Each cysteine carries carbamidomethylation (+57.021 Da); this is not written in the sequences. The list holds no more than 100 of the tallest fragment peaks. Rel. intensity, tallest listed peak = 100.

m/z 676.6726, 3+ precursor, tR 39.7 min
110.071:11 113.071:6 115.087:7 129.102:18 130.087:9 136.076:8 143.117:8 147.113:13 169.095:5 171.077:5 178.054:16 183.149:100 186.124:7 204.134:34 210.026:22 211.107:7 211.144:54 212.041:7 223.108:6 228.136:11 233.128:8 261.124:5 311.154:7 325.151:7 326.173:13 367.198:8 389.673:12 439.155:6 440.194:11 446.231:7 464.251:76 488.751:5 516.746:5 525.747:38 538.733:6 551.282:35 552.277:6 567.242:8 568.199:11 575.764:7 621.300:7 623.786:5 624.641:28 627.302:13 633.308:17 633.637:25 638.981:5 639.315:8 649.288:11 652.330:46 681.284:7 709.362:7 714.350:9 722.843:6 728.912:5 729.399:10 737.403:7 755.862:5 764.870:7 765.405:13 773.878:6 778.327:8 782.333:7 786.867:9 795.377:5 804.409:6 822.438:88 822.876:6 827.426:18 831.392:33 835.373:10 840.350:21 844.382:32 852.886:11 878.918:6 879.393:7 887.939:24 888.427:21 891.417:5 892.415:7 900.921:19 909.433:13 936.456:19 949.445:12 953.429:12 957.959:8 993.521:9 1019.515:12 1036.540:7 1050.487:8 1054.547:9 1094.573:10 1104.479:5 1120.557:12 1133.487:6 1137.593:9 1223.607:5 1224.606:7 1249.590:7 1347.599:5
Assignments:
immonium H 110.071
y(1)-18 129.102
y(1)-17 130.087
immonium Y 136.076
y(1) 147.113
a(2) 183.149
y(2)-18 186.124
y(2) 204.134
b(2) 211.144
internal PY-28 233.128
internal PY 261.124
internal PID 326.173
y(3) 367.198
internal DEGH 439.155
y(4) 464.251
y(5) 551.282
b(12)-17(2+) 623.786
y(18)(3+) 638.981
y(18)(3+) 13C 639.315
y(6) 652.330
y(7) 765.405
b(15)-18(2+) 773.878
y(15)-17(2+) 786.867
y(15)(2+) 795.377
y(8) 822.438
y(16)-17(2+) 844.382
y(16)(2+) 852.886
b(8) 891.417
y(17)-17(2+) 900.921
y(17)(2+) 909.433
y(18)-17(2+) 949.445
y(18)(2+) 957.959
y(10)-17 1019.515
y(10) 1036.540
y(11)-17 1120.557
y(11) 1137.593
y(12)-17 1249.590
Best candidate: LPIDEGHETGR(cit)GLTSPYGK
Estimated confidence: 90%
Calculated mass: 2026.9960 Da
Matched intensity: 53%
Cleavages seen: 14 of 18
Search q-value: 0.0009
Order not fixed by the main ion series: E5-E8, G10-R11

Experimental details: Digestion was done with trypsin. MS instrument: Q Exactive | fragmentation: HCD.